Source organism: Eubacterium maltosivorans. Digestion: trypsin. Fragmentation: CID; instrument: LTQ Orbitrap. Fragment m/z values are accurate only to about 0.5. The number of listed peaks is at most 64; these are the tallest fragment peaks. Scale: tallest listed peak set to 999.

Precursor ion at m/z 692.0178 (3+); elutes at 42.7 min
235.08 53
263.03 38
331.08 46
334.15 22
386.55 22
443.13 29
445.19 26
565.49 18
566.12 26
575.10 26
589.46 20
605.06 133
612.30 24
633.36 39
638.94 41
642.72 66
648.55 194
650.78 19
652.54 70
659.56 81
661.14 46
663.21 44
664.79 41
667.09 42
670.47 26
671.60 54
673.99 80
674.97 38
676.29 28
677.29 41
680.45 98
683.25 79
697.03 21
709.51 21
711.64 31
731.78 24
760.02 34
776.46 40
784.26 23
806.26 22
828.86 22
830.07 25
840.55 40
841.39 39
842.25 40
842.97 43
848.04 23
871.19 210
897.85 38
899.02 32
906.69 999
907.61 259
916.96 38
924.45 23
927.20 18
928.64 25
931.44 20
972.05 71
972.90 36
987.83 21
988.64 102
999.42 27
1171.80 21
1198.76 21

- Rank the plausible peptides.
  VYAGNEHPHAAQKPEALEI
Chance of being right: 99%

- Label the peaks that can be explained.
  {"906.69": "y17^2", "871.19": "y16^2", "648.55": "b18^3", "605.06": "y17^3", "972.05": "b18^2", "652.54": "y12^2", "235.08": "a2", "263.03": "b2", "445.19": "y4", "334.15": "b3"}

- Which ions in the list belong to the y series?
  y4, y12, y16 and y17.